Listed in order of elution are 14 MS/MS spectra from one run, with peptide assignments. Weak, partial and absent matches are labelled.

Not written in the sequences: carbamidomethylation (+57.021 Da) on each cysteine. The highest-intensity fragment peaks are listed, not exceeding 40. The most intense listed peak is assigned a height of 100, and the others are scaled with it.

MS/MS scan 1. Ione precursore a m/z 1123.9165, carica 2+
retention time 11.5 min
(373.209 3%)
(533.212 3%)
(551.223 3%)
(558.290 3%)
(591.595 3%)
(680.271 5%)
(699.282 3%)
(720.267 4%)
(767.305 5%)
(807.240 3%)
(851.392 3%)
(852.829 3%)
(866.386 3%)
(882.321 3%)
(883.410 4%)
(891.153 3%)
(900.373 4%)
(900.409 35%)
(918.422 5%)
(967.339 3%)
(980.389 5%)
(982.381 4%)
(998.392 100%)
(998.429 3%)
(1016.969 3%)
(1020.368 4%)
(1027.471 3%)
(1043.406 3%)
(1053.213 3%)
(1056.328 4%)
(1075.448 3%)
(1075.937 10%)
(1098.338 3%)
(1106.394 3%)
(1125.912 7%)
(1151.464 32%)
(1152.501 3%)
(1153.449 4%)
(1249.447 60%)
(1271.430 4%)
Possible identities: none found

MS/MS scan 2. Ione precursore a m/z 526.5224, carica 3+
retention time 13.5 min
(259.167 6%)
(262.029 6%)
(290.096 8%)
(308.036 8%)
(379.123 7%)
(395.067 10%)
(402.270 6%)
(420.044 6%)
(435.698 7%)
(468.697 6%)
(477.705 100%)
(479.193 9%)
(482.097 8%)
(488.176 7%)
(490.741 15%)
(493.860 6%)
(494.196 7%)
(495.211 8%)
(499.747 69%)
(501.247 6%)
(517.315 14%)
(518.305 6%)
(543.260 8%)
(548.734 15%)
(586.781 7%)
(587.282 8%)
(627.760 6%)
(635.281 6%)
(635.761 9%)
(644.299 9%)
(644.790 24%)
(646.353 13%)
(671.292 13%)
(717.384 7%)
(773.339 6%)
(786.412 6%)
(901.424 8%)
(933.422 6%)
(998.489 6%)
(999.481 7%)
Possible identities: not identified

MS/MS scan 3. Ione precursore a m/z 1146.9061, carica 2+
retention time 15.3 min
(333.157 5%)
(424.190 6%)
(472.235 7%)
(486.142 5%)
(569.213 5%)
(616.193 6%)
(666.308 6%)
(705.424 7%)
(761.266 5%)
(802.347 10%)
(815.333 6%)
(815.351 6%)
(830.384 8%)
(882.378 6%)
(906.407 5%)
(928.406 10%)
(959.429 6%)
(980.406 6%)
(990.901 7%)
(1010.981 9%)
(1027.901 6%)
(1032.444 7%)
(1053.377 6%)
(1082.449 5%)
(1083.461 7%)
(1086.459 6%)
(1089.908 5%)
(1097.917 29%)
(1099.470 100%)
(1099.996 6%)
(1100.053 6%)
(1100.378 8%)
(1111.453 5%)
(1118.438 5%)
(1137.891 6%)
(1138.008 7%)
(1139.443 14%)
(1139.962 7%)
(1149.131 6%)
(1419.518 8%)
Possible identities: unidentified

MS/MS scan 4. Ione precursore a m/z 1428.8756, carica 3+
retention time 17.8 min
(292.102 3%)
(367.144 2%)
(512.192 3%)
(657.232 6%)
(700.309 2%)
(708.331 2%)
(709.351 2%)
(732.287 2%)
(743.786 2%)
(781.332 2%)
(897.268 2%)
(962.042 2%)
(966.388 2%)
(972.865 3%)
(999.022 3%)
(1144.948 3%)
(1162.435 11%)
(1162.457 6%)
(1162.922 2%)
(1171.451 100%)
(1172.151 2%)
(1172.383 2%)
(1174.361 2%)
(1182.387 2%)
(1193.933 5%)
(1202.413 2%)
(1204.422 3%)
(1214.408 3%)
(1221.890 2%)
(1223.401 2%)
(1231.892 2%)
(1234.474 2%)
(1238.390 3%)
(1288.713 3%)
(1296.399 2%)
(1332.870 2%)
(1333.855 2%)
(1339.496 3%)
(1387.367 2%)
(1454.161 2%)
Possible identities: no reliable match

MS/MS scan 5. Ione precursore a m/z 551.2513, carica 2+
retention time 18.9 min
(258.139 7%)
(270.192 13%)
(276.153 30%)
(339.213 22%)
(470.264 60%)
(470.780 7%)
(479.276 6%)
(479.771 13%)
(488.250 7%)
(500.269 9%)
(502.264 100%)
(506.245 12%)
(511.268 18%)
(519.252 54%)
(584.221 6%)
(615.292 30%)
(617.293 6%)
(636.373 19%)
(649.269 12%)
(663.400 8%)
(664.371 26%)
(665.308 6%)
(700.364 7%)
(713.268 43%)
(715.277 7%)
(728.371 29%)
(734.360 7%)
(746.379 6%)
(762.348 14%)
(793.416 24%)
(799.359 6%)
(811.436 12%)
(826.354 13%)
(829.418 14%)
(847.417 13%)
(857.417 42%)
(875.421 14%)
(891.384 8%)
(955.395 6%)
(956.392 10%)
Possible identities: {"RLS[+79.9663]M[+15.9949]EIEK": "probable"}
Calculated mass: 1100.4937 Da
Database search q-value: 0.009
Fragment annotation:
276.153	y2
665.308	y5
270.192	b2
584.221	b4
713.268	b5
826.354	b6
955.395	b7
500.269	y4-H2O
847.417	y7-H3PO4
339.213	b3-H3PO4
615.292	b5-H3PO4
649.269	b5-CH4SO
728.371	b6-H3PO4
762.348	b6-CH4SO
857.417	b7-H3PO4
502.264	parent-H3PO4^2
519.252	parent-CH4SO^2

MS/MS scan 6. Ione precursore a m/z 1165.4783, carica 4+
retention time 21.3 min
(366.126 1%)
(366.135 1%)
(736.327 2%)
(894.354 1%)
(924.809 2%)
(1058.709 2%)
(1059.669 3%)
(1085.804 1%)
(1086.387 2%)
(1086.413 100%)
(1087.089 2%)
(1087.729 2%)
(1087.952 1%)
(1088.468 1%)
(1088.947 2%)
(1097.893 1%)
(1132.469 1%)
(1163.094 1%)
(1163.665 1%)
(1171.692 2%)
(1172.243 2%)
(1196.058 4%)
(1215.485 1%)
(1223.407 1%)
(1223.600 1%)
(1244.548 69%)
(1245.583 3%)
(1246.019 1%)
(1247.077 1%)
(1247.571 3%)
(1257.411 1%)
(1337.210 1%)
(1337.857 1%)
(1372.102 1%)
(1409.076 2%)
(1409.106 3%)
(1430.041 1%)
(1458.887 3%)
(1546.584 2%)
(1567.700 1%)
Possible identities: no peptide assigned

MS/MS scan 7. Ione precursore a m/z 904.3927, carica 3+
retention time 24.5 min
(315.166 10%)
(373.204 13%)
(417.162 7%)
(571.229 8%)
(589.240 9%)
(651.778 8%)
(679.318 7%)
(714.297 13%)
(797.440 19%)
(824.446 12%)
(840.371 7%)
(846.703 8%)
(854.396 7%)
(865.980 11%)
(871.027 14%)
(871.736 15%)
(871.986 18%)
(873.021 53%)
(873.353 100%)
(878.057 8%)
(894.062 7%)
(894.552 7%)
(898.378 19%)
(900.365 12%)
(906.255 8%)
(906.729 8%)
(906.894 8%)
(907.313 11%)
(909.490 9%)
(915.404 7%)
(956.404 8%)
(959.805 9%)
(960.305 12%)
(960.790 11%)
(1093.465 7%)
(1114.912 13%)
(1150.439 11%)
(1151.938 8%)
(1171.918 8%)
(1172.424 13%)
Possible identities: none found

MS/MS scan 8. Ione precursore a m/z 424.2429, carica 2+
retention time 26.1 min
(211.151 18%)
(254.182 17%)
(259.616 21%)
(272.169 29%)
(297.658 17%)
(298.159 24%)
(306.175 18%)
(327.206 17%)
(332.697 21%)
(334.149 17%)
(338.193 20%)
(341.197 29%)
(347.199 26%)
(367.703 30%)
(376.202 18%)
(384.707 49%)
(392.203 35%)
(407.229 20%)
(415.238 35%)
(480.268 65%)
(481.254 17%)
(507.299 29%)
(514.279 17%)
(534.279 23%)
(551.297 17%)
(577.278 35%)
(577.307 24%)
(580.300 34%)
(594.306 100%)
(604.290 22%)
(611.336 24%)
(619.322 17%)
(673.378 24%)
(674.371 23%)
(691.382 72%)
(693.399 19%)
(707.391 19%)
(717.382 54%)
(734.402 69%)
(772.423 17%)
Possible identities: unassigned

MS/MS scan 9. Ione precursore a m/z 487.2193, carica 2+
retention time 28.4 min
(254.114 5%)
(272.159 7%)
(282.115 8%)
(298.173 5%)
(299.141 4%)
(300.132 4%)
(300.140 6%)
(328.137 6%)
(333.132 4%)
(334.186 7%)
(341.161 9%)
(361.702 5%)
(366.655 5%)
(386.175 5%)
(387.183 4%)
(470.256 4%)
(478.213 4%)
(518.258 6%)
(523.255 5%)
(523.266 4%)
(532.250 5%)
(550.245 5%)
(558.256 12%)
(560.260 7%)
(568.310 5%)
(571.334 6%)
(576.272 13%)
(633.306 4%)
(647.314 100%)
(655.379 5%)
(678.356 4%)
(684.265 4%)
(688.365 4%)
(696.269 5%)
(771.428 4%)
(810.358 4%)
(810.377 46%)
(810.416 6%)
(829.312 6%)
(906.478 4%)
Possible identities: {"YYAGWADK": "uncertain"}
Fragment annotation:
576.272	y5
647.314	y6
810.377	y7
558.256	y5-H2O
299.141	a2
478.213	parent-H2O^2

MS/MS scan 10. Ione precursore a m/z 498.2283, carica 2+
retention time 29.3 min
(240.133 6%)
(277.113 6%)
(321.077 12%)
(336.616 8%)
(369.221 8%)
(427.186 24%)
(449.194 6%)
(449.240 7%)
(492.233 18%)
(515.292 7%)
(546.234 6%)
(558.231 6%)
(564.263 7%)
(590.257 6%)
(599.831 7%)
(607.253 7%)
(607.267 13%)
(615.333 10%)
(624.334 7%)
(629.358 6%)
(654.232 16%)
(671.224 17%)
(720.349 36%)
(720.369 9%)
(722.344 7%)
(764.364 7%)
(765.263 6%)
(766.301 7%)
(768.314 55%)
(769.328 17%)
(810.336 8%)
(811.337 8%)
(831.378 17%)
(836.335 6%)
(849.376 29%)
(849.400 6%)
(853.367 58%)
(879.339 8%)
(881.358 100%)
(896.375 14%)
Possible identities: unknown

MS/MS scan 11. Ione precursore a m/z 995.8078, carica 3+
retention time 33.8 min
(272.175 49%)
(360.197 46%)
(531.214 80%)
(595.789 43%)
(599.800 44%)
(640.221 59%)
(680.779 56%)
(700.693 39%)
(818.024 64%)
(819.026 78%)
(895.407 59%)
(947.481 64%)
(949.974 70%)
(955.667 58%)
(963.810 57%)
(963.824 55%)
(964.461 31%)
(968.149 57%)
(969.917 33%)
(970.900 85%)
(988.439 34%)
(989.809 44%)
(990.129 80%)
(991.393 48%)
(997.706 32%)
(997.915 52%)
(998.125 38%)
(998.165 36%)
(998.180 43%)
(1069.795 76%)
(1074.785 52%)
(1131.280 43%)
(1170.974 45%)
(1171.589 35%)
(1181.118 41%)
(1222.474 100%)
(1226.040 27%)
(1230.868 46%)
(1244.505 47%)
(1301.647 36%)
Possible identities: unknown

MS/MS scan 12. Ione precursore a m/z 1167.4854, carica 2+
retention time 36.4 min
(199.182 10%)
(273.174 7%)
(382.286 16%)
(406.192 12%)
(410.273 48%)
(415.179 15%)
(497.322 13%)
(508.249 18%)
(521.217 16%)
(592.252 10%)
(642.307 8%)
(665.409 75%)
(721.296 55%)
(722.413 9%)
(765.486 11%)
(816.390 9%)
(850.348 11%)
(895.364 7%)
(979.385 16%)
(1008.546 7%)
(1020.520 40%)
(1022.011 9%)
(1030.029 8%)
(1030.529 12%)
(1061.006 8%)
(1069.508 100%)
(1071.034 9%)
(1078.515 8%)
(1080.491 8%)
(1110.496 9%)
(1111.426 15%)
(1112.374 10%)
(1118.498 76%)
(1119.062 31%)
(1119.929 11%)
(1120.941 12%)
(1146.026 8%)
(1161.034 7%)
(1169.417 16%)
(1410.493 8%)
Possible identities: unknown

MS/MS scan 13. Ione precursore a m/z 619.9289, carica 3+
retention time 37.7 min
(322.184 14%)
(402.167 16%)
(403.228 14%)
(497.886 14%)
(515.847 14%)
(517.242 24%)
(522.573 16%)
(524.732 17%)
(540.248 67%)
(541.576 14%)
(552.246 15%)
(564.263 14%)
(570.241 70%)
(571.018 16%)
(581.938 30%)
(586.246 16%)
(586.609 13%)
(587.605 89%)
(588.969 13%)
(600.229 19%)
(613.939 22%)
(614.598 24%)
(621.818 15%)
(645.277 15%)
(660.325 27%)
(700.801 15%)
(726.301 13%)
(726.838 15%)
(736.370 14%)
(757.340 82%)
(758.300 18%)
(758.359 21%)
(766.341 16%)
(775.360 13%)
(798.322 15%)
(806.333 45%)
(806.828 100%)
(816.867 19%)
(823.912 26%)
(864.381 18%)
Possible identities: none found

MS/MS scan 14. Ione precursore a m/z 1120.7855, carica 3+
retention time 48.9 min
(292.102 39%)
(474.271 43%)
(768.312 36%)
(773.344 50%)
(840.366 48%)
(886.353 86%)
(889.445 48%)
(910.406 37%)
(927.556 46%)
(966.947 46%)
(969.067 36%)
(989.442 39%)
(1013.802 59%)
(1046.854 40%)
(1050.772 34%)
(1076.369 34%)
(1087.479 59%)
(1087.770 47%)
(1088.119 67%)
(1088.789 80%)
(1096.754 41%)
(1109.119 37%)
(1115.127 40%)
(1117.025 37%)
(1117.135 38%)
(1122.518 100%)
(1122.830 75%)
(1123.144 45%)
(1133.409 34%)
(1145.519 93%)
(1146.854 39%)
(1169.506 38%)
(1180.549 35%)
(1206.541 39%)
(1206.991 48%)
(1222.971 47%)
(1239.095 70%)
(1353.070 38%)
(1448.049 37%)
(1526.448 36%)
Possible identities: no reliable match

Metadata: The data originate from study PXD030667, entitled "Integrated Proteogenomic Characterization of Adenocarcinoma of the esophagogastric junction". The sample material stems from Homo sapiens. Cleavage enzyme: trypsin. Spectra from autoflex.